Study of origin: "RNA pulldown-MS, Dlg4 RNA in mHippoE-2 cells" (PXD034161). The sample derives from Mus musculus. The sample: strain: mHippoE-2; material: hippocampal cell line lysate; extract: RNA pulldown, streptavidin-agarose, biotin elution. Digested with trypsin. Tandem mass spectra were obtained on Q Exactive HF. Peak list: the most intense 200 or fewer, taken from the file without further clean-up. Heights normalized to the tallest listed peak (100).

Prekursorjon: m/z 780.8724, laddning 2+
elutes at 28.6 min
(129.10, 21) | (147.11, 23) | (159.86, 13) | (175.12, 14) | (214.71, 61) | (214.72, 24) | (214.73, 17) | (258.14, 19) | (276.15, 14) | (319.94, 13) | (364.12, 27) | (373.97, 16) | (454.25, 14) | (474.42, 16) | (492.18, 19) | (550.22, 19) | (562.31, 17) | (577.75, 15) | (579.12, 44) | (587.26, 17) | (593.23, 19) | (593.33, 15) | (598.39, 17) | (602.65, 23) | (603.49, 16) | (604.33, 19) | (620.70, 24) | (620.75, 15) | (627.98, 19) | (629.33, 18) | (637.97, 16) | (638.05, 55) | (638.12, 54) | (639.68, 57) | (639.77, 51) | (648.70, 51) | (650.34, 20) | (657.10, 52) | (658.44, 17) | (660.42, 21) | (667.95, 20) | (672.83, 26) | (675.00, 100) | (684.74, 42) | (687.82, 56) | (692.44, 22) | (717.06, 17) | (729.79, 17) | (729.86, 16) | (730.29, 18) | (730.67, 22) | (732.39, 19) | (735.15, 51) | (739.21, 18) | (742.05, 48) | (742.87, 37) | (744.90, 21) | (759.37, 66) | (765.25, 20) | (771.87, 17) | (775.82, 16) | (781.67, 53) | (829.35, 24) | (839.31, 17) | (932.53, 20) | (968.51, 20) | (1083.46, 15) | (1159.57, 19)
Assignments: y1-H2O 129.10, y1 147.11, y2-H2O 258.14, y2 276.15, b3 364.12, b4 492.18, b10-H2O^2+ 577.75, b5 593.23, y5 604.33, b6 730.29, y6 732.39, prec-H2O^2+ 771.87, b7 829.35, y8 968.51
Best match: (-17.03)-QHDQTHVQSQLEK
Certainty: 90%
Alternative assignments: none in contention
PTMs: cyclisation to pyroglutamate on the N-terminus
Elemental formula: C65H101N21O24
Error: -1.7 ppm
Share of listed intensity explained: 15%
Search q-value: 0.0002
Source protein: Centrosomal protein of 57 kDa (Cep57, Q8CEE0)
Organism: Mus musculus
Neutral mass: 1559.730 Da
Residues the ladder does not order: Q1-D3, S9-L11